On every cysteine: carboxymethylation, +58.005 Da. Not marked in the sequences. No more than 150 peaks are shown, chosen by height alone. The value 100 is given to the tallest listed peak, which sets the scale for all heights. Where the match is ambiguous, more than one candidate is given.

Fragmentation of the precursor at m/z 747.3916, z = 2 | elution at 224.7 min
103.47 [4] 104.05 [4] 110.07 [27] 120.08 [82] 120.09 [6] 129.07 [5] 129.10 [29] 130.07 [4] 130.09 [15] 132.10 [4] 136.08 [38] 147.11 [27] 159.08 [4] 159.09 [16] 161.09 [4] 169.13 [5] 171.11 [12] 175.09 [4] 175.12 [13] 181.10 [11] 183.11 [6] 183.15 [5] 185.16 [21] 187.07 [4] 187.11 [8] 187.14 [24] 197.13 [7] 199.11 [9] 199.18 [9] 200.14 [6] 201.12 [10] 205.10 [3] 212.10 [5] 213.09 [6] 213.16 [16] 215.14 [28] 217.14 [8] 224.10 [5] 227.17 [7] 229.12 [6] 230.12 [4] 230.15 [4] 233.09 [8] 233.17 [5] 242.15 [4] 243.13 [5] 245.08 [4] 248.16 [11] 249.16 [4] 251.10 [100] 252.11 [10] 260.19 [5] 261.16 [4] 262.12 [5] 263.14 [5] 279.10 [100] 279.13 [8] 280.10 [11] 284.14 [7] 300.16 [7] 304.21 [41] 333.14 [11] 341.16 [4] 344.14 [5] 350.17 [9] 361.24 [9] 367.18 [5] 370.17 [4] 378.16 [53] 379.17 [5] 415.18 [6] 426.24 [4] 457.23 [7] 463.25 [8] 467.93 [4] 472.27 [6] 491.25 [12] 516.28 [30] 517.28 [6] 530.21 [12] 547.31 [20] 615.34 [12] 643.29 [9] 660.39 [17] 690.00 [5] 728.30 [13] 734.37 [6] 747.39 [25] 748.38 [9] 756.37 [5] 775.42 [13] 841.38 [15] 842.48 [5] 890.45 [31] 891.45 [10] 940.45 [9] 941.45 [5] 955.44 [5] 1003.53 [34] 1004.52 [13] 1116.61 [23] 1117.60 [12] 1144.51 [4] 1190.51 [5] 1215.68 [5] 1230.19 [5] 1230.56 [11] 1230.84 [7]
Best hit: N(+0.98)YVLIDDIGEITK (confidence 0.98)
Mods: deamidation on N1; Elemental formula: C67H108N14O24; Monoisotopic mass: 1492.7661 Da; Precursor mass error: +1.7 ppm; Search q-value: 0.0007; Source protein: Protein piccolo (PCLO, F7GR19); Location: 4015-4027; Neutral mass: 1492.769 Da; Order not shown by the fragments: N1-Y2, G9-E10
Matched peaks:
b2: 279.10
a2: 251.10
b3: 378.16
imm(Y): 136.08
y9: 1003.53
y8: 890.45
y1-H2O: 129.10
internal IT: 215.14
y1: 147.11
precursor^2: 747.39
internal IT-CO: 187.14
y10: 1116.61
internal VL-CO: 185.16
y5: 547.31
y6: 660.39
internal VL: 213.16
y1-NH3: 130.09
y7: 775.42
internal IG: 171.11
b4: 491.25
y2: 248.16
b2 iso1: 280.10
internal ID-CO: 201.12
y8 iso1: 891.45
a2 iso1: 252.11
internal LI-CO: 199.18
y3: 361.24
a3: 350.17
a4: 463.25
internal LIDD: 457.23
internal IT-H2O: 197.13
internal LI: 227.17
internal IGE: 300.16
y4-H2O: 472.27
internal ID: 229.12
internal DIGE: 415.18
internal IDD: 344.14
internal YV: 263.14
b3 iso1: 379.17
y11: 1215.68
internal EI: 243.13
internal GE-CO: 159.08
internal GE: 187.07
y2-H2O: 230.15

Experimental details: Species listed for the study: Callithrix jacchus and Mus musculus. The study tracks how the protein composition of the postsynaptic density changes during brain development in mice (2 to 12 weeks) and common marmosets (0 to 24 months) using label-free proteomics of purified postsynaptic density fractions. This dataset holds a single marmoset brain run, so it supports no within-dataset comparison. Sample conditions: health: normal; time: adult; extract: postsynaptic density fraction. Proteins were subjected to digestion with trypsin. Recorded with HCD fragmentation (instrument: Q Exactive HF-X).